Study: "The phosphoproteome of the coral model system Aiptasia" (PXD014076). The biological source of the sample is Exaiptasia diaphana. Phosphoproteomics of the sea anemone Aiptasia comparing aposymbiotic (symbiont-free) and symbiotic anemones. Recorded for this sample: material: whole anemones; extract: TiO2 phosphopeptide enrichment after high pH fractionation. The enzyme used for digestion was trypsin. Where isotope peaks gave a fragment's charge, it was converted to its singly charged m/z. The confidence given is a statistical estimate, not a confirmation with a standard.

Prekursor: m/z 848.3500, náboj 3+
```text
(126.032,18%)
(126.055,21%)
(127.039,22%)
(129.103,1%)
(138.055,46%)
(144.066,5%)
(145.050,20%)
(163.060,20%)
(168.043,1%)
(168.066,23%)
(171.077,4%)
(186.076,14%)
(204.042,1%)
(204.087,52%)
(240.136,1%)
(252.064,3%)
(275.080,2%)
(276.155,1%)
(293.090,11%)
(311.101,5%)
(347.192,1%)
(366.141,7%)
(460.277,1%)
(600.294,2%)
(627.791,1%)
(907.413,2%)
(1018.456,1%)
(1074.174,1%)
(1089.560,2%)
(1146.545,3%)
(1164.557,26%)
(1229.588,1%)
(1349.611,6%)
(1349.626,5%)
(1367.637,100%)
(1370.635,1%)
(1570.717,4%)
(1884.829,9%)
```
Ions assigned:
276.155  y2
347.192  y3
460.277  y4
907.413  y8
1018.456  b9
129.103  y1-H2O
240.136  b2-H2O
138.055  oxonium HexNAc fragment
144.066  oxonium HexNAc fragment
168.066  oxonium HexNAc-2H2O
186.076  oxonium HexNAc-H2O
204.087  oxonium HexNAc
366.141  oxonium HexHexNAc
1164.557  Y0
1367.637  Y1
1570.717  Y2
Proposed peptide: EKN(+1378.48)MSDIAEK
Certainty: 0.90
Modifications: an N-glycan of composition HexNAc2Hex6 on N3
Formula: C99H167N15O59S
Monoisotopic mass: 2542.0249 Da
Error: +1.3 ppm
Cleavages seen: 5 of 9
Protein match: Uncharacterized protein (A0A913XE78)
Location: 267-276
Organism: Exaiptasia diaphana
Residues whose order the peaks leave open: E1-K2, N3-D6